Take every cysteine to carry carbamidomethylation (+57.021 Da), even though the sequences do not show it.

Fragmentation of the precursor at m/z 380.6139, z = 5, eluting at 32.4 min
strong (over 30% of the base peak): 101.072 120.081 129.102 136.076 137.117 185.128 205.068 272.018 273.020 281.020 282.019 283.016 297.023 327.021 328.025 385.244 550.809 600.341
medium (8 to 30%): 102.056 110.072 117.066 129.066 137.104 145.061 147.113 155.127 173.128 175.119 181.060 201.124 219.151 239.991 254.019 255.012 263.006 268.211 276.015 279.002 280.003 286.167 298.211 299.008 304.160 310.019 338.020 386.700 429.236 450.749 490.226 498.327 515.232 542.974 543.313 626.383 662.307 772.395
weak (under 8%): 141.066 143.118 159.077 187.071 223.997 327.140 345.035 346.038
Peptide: GAGSGELKVTVKGPKGEER [99%]
Modified residues: none
Monoisotopic mass: 1898.0221 Da
From protein: Filamin-A (FLNA, P21333)
Organism: Homo sapiens
Precursor neutral mass: 1898.033 Da
Order not shown by the fragments: G1-A2, G3-S4, G5-K8, V11-K12, G13-K15, G16-E17
Identified fragments: 101.072 is a2 | 102.056 is imm E | 129.066 is b2 | 175.119 is y1 | 304.160 is y2 | 386.700 is y7²⁺ | 450.749 is b10²⁺ | 490.226 is y4 | 542.974 is y15³⁺ | 543.313 is y15³⁺ M+1 | 550.809 is y10²⁺ | 600.341 is y11²⁺ | 772.395 is y7

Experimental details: Species of origin: Homo sapiens. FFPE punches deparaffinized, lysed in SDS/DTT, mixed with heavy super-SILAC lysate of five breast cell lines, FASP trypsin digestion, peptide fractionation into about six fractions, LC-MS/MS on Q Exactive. Proteolysis: trypsin. Spectra were acquired by HCD fragmentation.